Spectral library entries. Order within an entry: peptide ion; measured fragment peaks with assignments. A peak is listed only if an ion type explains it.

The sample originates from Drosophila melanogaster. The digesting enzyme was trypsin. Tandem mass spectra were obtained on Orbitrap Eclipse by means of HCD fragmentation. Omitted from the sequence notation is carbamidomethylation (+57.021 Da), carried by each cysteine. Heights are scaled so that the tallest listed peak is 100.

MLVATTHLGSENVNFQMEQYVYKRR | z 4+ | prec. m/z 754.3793
171.113(3) (int. VA),
175.119(9) (y1),
185.165(8) (int. LV-CO),
213.160(5) (int. LV),
217.137(100) (a2),
223.156(4) (int. HL-CO),
239.114(6) (int. TH),
245.132(37) (b2),
251.150(6) (int. HL),
340.162(6) (int. TTH),
344.200(7) (b3),
352.198(3) (int. THL),
411.199(7) (int. ATTH),
506.789(4) (y7²⁺),
636.830(5) (y9²⁺),
700.859(8) (y10²⁺),
774.393(11) (y11²⁺),
800.062(18) (y19³⁺),
822.901(4) (y12-NH3²⁺),
831.414(23) (y12²⁺),
833.744(7) (y20³⁺),
867.429(4) (y21³⁺),
867.761(11) (y21³⁺ iso1),
880.949(6) (y13²⁺),
891.106(18) (y22³⁺),
924.128(26) (y23³⁺),
924.463(53) (y23³⁺ iso1),
937.969(11) (y14²⁺),
961.823(8) (y24³⁺),
1002.491(6) (y15²⁺),
1046.007(11) (y16²⁺),
1065.512(3) (y17-H2O²⁺),
1066.007(15) (b19²⁺),
1074.517(95) (y17²⁺),
1124.575(3) (y8-NH3),
1131.059(58) (y18²⁺),
1199.589(17) (y19²⁺),
1200.091(27) (y19²⁺ iso1),
1250.112(6) (y20²⁺),
1254.612(4) (b12),
1255.621(4) (y9-NH3),
1300.635(4) (y21²⁺),
1336.658(4) (b13-NH3)
Probability correct: 0.99

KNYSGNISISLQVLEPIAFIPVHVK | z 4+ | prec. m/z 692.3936
173.128(16) (int. IS-CO),
183.112(8) (int. IS-H2O),
183.149(22) (int. PI-CO),
185.164(9) (int. VL-CO),
200.139(10) (int. NI-CO),
201.123(13) (int. IS),
211.144(12) (int. PI),
213.159(9) (int. VL),
228.134(10) (int. NI),
237.134(5) (int. VH),
242.149(11) (int. LQ),
243.133(9) (int. LE),
282.181(12) (int. PIA),
290.184(5) (y5²⁺),
329.181(15) (int. SLQ),
334.187(8) (int. PVH),
341.217(11) (int. LQV),
383.239(14) (y3),
423.708(12) (b8-H2O²⁺),
428.250(11) (int. NISI),
432.714(9) (b8²⁺),
433.256(10) (int. PVHV),
470.260(7) (int. QVLE),
523.766(9) (b10-H2O²⁺),
532.772(7) (b10²⁺),
542.333(7) (int. PIAFI),
560.847(29) (y10²⁺),
579.361(100) (y5),
647.277(11) (b6-NH3),
664.304(31) (b6),
777.388(26) (b7),
786.468(6) (y14-H2O²⁺),
839.513(32) (y7),
846.409(26) (b8-H2O),
864.420(27) (b8),
910.549(46) (y8),
977.504(17) (b9),
1023.634(9) (y9),
1046.525(18) (b10-H2O),
1064.535(16) (b10),
1120.686(80) (y10),
1177.619(5) (b11),
1178.623(7) (b11 iso1),
1249.730(18) (y11),
1305.677(6) (b12),
1362.814(20) (y12),
1461.881(6) (y13)
Probability correct: 0.99

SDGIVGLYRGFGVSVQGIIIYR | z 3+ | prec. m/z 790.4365
171.113(11) (int. GI),
175.119(9) (y1),
200.139(11) (int. VQ-CO),
203.066(9) (b2),
228.134(10) (int. VQ),
260.088(44) (b3),
345.176(22) (a4),
373.172(18) (b4),
564.347(13) (y4),
734.454(39) (y6),
782.948(8) (y14²⁺),
845.481(8) (y7-NH3),
862.511(34) (y7),
864.485(11) (y15²⁺),
949.534(100) (y17²⁺),
999.068(96) (y18²⁺),
1048.614(18) (y9),
1084.121(12) (y20²⁺),
1165.599(8) (b11)
Probability correct: 0.99